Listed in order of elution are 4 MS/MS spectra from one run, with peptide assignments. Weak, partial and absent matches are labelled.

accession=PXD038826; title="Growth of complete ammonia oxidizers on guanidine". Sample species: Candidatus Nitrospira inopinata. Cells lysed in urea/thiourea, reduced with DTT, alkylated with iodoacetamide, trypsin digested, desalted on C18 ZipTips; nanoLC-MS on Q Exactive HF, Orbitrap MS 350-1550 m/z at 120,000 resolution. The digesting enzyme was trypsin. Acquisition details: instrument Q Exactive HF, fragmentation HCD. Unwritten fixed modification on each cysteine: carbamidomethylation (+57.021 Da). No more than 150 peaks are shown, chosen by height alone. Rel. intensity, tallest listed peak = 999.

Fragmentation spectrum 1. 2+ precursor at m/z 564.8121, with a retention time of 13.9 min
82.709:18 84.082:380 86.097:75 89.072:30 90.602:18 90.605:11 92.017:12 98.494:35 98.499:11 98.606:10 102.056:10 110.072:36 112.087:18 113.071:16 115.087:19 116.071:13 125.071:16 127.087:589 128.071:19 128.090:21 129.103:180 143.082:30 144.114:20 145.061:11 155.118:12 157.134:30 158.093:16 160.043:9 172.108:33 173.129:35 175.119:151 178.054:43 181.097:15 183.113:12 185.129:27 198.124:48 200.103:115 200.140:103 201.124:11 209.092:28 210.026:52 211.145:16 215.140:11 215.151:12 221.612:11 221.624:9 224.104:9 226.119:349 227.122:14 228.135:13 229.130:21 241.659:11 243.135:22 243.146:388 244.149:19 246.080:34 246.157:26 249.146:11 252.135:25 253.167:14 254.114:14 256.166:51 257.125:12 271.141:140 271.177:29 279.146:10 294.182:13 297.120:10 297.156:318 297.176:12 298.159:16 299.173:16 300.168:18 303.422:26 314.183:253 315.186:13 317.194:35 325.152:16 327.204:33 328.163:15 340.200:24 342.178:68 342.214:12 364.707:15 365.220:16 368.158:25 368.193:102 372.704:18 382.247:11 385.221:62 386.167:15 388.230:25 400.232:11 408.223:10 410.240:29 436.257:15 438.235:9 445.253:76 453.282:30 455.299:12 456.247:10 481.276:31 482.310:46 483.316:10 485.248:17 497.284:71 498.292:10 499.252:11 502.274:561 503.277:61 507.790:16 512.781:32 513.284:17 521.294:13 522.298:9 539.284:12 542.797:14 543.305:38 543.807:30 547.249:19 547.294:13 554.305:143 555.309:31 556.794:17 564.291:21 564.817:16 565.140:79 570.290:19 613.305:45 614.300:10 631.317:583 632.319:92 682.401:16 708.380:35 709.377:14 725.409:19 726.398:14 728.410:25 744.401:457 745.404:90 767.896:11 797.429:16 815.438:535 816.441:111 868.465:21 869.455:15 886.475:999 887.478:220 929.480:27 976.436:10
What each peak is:
- 175.119: y1 +R
- 246.157: y2 +A
- 317.194: y3 +A
- 388.230: y4 +A
- 445.253: y5 +G
- 502.274: y6 +G
- 631.317: y7 +E
- 744.401: y8 +L
- 372.704: y8²⁺
- 815.438: y9 +A
- 408.223: y9²⁺
- 886.475: y10 +A
- 243.146: b2 +AK[+43.0058]
- 314.183: b3 +A
- 385.221: b4 +A
- 158.093: y1-NH3
- 229.130: y2-NH3
- 300.168: y3-NH3
- 485.248: y6-NH3
- 613.305: y7-H2O
- 797.429: y9-H2O
- 868.465: y10-H2O
- 869.455: y10-NH3
- 226.119: b2-NH3
- 297.156: b3-NH3
- 368.193: b4-NH3
- 481.276: b5-NH3
- 215.151: a2
- 115.087: internal AA-CO
- 143.082: internal AA
- 157.134: internal AL-CO
- 185.129: internal AL
- 200.103: internal GAA
- 215.140: internal LE-CO
- 243.135: internal LE
- 256.166: internal AAL
- 257.125: internal GGAA
- 271.141: internal GAAA
- 86.097: immonium L/I
- 102.056: immonium E
- 112.087: immonium R-NH3
- 227.122: b2-NH3 isotope
- 244.149: b2 isotope
- 298.159: b3-NH3 isotope
- 315.186: b3 isotope
- 503.277: y6 isotope
- 632.319: y7 isotope
- 745.404: y8 isotope
- 816.441: y9 isotope
- 887.478: y10 isotope
Interpretation: AK[+43.0058]AALEGGAAAR
Confidence in the match: more likely than not
Not ruled out: [+43.0058]-AKAALEGGAAAR [less likely]
Same sequence; the site is what is uncertain.
Protein: Anthranilate phosphoribosyltransferase (trpD, A0A0S4KSU2)

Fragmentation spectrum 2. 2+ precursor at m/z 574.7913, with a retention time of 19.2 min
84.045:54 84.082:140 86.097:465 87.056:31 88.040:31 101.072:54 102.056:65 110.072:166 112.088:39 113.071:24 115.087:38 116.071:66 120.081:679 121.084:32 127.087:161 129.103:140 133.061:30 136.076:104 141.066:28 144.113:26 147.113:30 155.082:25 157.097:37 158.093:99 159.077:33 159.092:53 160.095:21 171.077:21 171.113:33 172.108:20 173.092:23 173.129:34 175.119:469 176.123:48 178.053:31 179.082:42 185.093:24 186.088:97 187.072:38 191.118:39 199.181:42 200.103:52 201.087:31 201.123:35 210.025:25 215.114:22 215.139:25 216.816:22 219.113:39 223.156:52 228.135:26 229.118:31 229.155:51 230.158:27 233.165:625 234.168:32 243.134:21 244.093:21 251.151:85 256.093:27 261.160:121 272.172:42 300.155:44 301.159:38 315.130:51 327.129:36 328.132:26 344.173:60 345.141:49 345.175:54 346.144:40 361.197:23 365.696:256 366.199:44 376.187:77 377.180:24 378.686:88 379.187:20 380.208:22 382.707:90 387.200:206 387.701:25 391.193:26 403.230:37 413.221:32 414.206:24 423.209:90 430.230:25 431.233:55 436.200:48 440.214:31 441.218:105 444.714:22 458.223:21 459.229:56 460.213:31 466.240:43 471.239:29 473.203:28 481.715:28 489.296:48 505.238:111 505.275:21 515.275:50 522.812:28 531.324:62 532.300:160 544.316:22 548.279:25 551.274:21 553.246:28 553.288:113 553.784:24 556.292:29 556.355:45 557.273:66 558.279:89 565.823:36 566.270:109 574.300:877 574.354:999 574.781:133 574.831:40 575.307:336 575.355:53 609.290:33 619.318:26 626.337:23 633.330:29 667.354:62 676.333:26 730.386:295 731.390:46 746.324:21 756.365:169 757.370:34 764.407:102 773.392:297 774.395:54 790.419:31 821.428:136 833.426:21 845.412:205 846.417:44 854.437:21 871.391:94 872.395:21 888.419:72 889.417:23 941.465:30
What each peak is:
- 175.119: y1 +R
- 391.193: y3 +SE
- 505.238: y4 +N
- 676.333: y5 +K[+43.0058]
- 773.392: y6 +P
- 387.200: y6²⁺
- 888.419: y7 +D
- 444.714: y7²⁺
- 261.160: b2 +FI
- 376.187: b3 +D
- 845.412: b7
- 423.209: b7²⁺
- 158.093: y1-NH3
- 756.365: y6-NH3
- 378.686: y6-NH3²⁺
- 871.391: y7-NH3
- 436.200: y7-NH3²⁺
- 626.337: b5-H2O
- 414.206: b7-H2O²⁺
- 233.165: a2
- 566.270: parent-NH3²⁺
- 201.123: internal ID-CO
- 229.118: internal ID
- 84.045: immonium E-H2O
- 86.097: immonium L/I
- 87.056: immonium N
- 88.040: immonium D
- 102.056: immonium E
- 112.088: immonium R-NH3
- 120.081: immonium F
- 121.084: immonium F isotope
- 176.123: y1 isotope
- 234.168: a2 isotope
- 379.187: y6-NH3²⁺ isotope
- 387.701: y6²⁺ isotope
- 757.370: y6-NH3 isotope
- 774.395: y6 isotope
- 846.417: b7 isotope
- 872.395: y7-NH3 isotope
- 889.417: y7 isotope
Interpretation: FIDPK[+43.0058]NSER
Confidence in the match: highly likely
Not ruled out: none found
Matched intensity: 38% | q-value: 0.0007 | Protein: Leucine--tRNA ligase (leuS, A0A0S4KVH2)

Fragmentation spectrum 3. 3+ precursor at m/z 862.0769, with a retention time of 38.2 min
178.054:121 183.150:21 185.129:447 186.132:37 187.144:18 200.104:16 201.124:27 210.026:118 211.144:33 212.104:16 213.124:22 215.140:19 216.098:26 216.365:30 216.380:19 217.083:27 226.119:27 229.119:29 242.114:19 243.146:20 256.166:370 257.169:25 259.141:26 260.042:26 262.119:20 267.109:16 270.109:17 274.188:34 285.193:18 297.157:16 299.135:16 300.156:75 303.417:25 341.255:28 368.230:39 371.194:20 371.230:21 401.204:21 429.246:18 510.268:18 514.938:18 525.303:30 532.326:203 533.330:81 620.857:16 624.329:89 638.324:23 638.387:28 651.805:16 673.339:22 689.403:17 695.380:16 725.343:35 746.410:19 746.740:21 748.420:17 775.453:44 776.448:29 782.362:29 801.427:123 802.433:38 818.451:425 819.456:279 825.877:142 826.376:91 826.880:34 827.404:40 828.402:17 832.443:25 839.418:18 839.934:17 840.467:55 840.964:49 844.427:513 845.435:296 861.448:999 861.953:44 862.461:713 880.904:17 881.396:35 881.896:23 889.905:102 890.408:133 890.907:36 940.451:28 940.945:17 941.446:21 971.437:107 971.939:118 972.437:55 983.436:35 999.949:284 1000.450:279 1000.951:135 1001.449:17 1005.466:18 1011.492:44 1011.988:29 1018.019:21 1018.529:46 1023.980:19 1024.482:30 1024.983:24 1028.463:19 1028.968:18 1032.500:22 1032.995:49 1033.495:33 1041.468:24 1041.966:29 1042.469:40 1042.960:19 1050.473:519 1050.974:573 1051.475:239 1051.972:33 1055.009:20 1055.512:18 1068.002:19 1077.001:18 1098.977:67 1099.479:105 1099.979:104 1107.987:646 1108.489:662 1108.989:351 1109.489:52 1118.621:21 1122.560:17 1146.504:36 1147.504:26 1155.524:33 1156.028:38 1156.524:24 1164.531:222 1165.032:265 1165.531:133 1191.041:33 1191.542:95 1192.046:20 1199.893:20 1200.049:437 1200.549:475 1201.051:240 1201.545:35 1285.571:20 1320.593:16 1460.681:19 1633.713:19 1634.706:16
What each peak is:
- 510.268: y4
- 638.324: y5 +Q
- 983.436: y8 +GCQ
- 1146.504: y9 +Y
- 651.805: y10²⁺ +R
- 725.343: y11²⁺ +F
- 782.362: y12²⁺ +N
- 825.877: y13²⁺ +S
- 889.905: y14²⁺ +Q
- 971.437: y15²⁺ +Y
- 999.949: y16²⁺ +G
- 1050.473: y17²⁺ +T
- 1107.987: y18²⁺ +D
- 1164.531: y19²⁺ +I
- 1200.049: y20²⁺ +A
- 185.129: b2 +AI
- 256.166: b3 +A
- 259.141: y2-NH3
- 1285.571: y10-NH3
- 1633.713: y13-NH3
- 880.904: y14-H2O²⁺
- 881.396: y14-NH3²⁺
- 1041.468: y17-H2O²⁺
- 1098.977: y18-H2O²⁺
- 1099.479: y18-NH3²⁺
- 1155.524: y19-H2O²⁺
- 1191.041: y20-H2O²⁺
- 1191.542: y20-NH3²⁺
- 201.124: internal ID-CO
- 216.098: internal QS
- 217.083: internal DT
- 229.119: internal ID
- 262.119: internal NF
- 300.156: internal AID
- 401.204: internal AIDT
- 186.132: b2 isotope
- 257.169: b3 isotope
- 826.376: y13²⁺ isotope
- 826.880: y13²⁺ 2nd isotope
- 881.896: y14-NH3²⁺ isotope
- 890.408: y14²⁺ isotope
- 890.907: y14²⁺ 2nd isotope
- 971.939: y15²⁺ isotope
- 972.437: y15²⁺ 2nd isotope
- 1000.450: y16²⁺ isotope
- 1000.951: y16²⁺ 2nd isotope
- 1001.449: y16²⁺ 3rd isotope
- 1041.966: y17-H2O²⁺ isotope
- 1042.469: y17-H2O²⁺ 2nd isotope
- 1050.974: y17²⁺ isotope
- 1051.475: y17²⁺ 2nd isotope
- 1051.972: y17²⁺ 3rd isotope
- 1099.979: y18-NH3²⁺ isotope
- 1108.489: y18²⁺ isotope
- 1108.989: y18²⁺ 2nd isotope
- 1109.489: y18²⁺ 3rd isotope
- 1147.504: y9 isotope
- 1156.028: y19-H2O²⁺ isotope
- 1156.524: y19-H2O²⁺ 2nd isotope
- 1165.032: y19²⁺ isotope
- 1165.531: y19²⁺ 2nd isotope
- 1192.046: y20-NH3²⁺ isotope
- 1200.549: y20²⁺ isotope
- 1201.051: y20²⁺ 2nd isotope
- 1201.545: y20²⁺ 3rd isotope
- 1634.706: y13-NH3 isotope
Interpretation: AIAIDTGYQSNFRYGCQQSFTR with an M+1 precursor
Confidence in the match: almost certain
Not ruled out: none found
Matched intensity: 60% | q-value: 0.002 | Protein: Nitrite oxidoreductase, alpha subunit (nxrA, A0A0S4KRS1)

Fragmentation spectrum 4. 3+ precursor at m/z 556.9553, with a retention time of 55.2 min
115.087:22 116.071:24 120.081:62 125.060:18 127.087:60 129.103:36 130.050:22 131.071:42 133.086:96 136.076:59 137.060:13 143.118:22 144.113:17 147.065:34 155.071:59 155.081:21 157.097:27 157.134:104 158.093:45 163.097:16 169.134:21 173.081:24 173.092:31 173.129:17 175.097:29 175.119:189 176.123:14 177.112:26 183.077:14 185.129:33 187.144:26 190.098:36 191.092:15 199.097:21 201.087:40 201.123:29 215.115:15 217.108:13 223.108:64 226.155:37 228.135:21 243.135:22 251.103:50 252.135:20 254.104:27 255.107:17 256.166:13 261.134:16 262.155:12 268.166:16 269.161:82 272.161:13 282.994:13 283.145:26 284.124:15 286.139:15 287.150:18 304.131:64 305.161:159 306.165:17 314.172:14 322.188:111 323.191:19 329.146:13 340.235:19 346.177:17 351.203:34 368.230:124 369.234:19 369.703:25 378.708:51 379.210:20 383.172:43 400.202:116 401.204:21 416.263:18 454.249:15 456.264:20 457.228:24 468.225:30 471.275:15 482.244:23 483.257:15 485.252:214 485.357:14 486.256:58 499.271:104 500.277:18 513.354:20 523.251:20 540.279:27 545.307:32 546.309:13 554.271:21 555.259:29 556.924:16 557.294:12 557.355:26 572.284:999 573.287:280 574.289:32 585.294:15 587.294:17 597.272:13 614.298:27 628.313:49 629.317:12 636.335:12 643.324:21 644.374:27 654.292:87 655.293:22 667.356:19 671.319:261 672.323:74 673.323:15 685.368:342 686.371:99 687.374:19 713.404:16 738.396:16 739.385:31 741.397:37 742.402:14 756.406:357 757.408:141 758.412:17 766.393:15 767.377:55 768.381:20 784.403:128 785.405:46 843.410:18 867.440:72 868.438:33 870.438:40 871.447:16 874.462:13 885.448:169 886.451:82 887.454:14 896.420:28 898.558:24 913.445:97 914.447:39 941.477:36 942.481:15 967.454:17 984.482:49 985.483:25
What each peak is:
- 175.119: y1 +R
- 322.188: y2 +F
- 485.252: y3 +Y
- 572.284: y4 +S
- 685.368: y5 +I
- 756.406: y6 +A
- 378.708: y6²⁺
- 885.448: y7 +E
- 614.298: b5
- 671.319: b6 +G
- 784.403: b7 +I
- 913.445: b8 +E
- 457.228: b8²⁺
- 984.482: b9 +A
- 158.093: y1-NH3
- 305.161: y2-NH3
- 468.225: y3-NH3
- 554.271: y4-H2O
- 555.259: y4-NH3
- 667.356: y5-H2O
- 738.396: y6-H2O
- 739.385: y6-NH3
- 369.703: y6-H2O²⁺
- 867.440: y7-H2O
- 383.172: b3-H2O
- 482.244: b4-H2O
- 597.272: b5-NH3
- 654.292: b6-NH3
- 766.393: b7-H2O
- 767.377: b7-NH3
- 896.420: b8-NH3
- 967.454: b9-NH3
- 540.279: b10-H2O²⁺
- 643.324: a6
- 157.134: internal AI-CO
- 173.092: internal EA-CO
- 173.129: internal IS-CO
- 183.077: internal EA-H2O
- 185.129: internal AI
- 201.087: internal EA
- 201.123: internal IS
- 223.108: internal SY-CO
- 226.155: internal PK
- 243.135: internal IE
- 251.103: internal SY
- 272.161: internal AIS
- 314.172: internal IEA
- 401.204: internal EAIS
- 120.081: immonium F
- 136.076: immonium Y
- 176.123: y1 isotope
- 306.165: y2-NH3 isotope
- 323.191: y2 isotope
- 379.210: y6²⁺ isotope
- 486.256: y3 isotope
- 573.287: y4 isotope
- 574.289: y4 2nd isotope
- 655.293: b6-NH3 isotope
- 672.323: b6 isotope
- 673.323: b6 2nd isotope
- 686.371: y5 isotope
- 687.374: y5 2nd isotope
- 757.408: y6 isotope
- 758.412: y6 2nd isotope
- 768.381: b7-NH3 isotope
- 785.405: b7 isotope
- 868.438: y7-H2O isotope
- 886.451: y7 isotope
- 887.454: y7 2nd isotope
- 914.447: b8 isotope
- 985.483: b9 isotope
Interpretation: [+27.9949]-M[+15.9949]PKVNGIEAISYFR
Confidence in the match: about even
Not ruled out: M[+15.9949]PK[+27.9949]VNGIEAISYFR [less likely]
Same sequence; the site is what is uncertain.
Protein: Putative Response regulator, CheY-like (NITINOP_1548, A0A0S4KVV2)